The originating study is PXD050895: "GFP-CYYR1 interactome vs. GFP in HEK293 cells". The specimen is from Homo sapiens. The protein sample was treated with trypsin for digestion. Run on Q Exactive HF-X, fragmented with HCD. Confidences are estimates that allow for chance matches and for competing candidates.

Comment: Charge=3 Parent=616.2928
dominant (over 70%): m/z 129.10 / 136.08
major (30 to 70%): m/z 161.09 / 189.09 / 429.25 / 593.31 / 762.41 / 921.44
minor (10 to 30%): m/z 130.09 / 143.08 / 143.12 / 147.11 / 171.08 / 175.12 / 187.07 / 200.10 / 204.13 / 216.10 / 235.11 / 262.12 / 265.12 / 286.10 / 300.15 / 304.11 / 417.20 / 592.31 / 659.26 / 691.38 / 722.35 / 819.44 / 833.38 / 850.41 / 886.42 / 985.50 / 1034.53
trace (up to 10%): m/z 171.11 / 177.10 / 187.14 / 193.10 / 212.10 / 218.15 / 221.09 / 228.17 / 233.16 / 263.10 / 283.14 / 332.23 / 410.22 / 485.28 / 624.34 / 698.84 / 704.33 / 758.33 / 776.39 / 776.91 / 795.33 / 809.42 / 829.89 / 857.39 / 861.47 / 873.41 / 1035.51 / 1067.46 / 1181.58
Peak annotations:
129.10 → y1-H2O
130.09 → y1-NH3
147.11 → y1
161.09 → a2
171.08 → b2-H2O
189.09 → b2
204.13 → y2
286.10 → b3-H2O
304.11 → b3
332.23 → y3
417.20 → y8-NH3²⁺
593.31 → y6
698.84 → y13²⁺
704.33 → y7-H2O
722.35 → y7
795.33 → b7-H2O
829.89 → y15²⁺
833.38 → y8-NH3
850.41 → y8
873.41 → y16²⁺
921.44 → y9
1034.53 → y10
1181.58 → y11
Possible peptides:
1. TSDFNTFLAQEGCTKGK [0.99]
Modified residues: none
Molecular formula: C79H123N21O28S
Error: -0.1 ppm
Share of listed intensity explained: 45%
Protein match: Cysteine and histidine-rich domain-containing protein 1 (CHORDC1, Q9UHD1)
Position in protein: 199-215
Taxon: Homo sapiens
Observed mass: 1845.857 Da
Residues the ladder does not order: N5-T6, G12-T14